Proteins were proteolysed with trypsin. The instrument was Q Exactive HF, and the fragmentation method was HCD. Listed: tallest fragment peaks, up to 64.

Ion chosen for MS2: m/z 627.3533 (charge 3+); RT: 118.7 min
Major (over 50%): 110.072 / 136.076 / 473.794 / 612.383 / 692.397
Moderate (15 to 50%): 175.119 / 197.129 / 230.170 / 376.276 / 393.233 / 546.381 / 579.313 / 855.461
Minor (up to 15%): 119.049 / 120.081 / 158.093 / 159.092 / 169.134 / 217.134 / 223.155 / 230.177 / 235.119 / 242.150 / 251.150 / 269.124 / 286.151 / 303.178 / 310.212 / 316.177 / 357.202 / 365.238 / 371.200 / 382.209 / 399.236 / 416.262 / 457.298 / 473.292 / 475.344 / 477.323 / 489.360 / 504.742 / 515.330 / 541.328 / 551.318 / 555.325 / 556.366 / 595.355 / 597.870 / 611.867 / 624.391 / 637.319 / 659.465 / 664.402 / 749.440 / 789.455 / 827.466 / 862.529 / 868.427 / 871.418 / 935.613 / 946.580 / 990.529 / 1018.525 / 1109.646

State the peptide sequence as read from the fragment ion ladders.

For the precursor at m/z 627.3533 in charge state 3+, the neutral mass is 1879.038 Da.

y ions in order from the C-terminus, measured from water plus a proton (19.018):
y1 175.119: +156.101 = R
y2 303.178: +128.059 = Q
y3 416.262: +113.084 = L/I
y4 515.330: +99.068 = V
y5 612.383: +97.053 = P
y6 749.440: +137.057 = H
y7 862.529: +113.089 = L/I
Last y ion to whole peptide (MH+): 1017.52 = residues left unassigned

Starting from a proton (1.007), the b series reads from the N-terminus:
b1 393.233: +392.226 = Y with the terminal +229.16
b2 579.313: +186.080 = W
b3 692.397: +113.084 = L/I
b4 855.461: +163.064 = Y
b5 1018.525: +163.064 = Y

So the match is (tmt)-YWLYYLHPVLQR, and its mass works out to 1879.035 Da. The steps do not tell L from I, so the letters chosen there are not shown by the ladders.

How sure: 0.99
Assigned peaks:
110.072 immonium H
136.076 immonium Y
158.093 y1-NH3
159.092 immonium W
169.134 int(PV-CO)
175.119 y1
197.129 int(PV)
223.155 int(LH-CO)
230.170 intact tag
235.119 int(HP)
242.150 int(LQ)
251.150 int(LH)
286.151 y2-NH3
303.178 y2
310.212 int(PVL)
365.238 a1
393.233 b1
399.236 y3-NH3
416.262 y3
515.330 y4
551.318 a2
579.313 b2
595.355 y5-NH3
612.383 y5
664.402 a3
692.397 b3
749.440 y6
827.466 a4
855.461 b4
862.529 y7
990.529 a5
1018.525 b5
Another precursor seems to contribute: (tmt)-MK(tmt)LDYILGLK(tmt) [z=3] - y1 376.276, y2 489.360, y3 546.381, y4 659.465, y6 935.613, b4 946.580, b5 1109.646